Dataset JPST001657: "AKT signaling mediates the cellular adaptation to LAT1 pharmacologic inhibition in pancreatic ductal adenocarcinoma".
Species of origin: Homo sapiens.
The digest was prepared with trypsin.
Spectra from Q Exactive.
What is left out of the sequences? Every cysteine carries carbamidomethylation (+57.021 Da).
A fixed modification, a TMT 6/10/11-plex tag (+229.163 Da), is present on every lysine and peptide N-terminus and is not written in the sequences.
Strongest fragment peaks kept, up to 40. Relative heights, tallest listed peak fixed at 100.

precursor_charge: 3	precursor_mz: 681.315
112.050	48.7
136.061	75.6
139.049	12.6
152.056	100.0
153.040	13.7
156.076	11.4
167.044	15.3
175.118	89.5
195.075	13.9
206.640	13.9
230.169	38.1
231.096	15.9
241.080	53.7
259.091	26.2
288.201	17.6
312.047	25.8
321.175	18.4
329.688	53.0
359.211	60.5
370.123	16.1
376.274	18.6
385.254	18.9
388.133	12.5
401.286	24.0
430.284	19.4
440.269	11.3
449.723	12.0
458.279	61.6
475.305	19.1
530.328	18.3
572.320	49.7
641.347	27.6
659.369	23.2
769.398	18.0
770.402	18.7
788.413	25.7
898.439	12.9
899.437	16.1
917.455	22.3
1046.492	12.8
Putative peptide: EVNS[+79.9663]QEEEEEELLR
Confidence: fairly high, 90%
Other candidates: -
Modified residues: phosphorylation on S4 | Chemical formula: C78[13C]4H134N20[15N]O37P | Calculated monoisotopic mass: 2040.9092 Da | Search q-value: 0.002 | Protein match: BRCA1-A complex subunit RAP80 (UIMC1, Q96RL1) | Location: 98-111 | Organism: Homo sapiens
What each peak is: 175.118 = y1 | 288.201 = y2 | 401.286 = y3 | 530.328 = y4 | 659.369 = y5 | 788.413 = y6 | 917.455 = y7 | 1046.492 = y8 | 359.211 = b1 | 458.279 = b2 | 572.320 = b3 | 770.402 = y6-H2O | 899.437 = y7-H2O | 440.269 = b2-H2O | 641.347 = b4-H3PO4 | 769.398 = b5-H3PO4 | 898.439 = b6-H3PO4 | 430.284 = a2 | 231.096 = EE-CO internal | 241.080 = EE-H2O internal | 259.091 = EE internal | 370.123 = EEE-H2O internal | 388.133 = EEE internal | 230.169 = whole tag